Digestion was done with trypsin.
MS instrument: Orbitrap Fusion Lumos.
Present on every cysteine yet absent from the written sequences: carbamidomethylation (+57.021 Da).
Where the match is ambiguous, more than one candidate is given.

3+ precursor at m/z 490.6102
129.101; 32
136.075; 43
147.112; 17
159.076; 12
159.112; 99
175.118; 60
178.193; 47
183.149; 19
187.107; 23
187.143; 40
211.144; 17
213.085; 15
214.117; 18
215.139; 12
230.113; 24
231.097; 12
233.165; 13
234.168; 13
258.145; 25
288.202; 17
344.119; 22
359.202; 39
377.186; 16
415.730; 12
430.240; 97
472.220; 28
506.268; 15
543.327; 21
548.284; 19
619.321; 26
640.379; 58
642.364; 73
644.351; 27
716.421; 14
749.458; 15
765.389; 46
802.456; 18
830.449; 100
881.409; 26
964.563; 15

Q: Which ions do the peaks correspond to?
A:
| m/z | ion |
|---|---|
| 136.075 | imm Y |
| 159.112 | a2 |
| 175.118 | y1 |
| 183.149 | internal-PL-CO |
| 187.107 | b2 |
| 211.144 | internal-PL |
| 359.202 | y3 |
| 415.730 | b7 2+ |
| 430.240 | y4 |
| 506.268 | b4 |
| 543.327 | y5 |
| 640.379 | y6 |
| 642.364 | y11 2+ |
| 716.421 | b6 |
| 802.456 | a7 |
| 830.449 | b7 |
| 964.563 | y9 |

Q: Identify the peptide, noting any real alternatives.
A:
1. SVYRPLNPLAPSR (prob. 99%)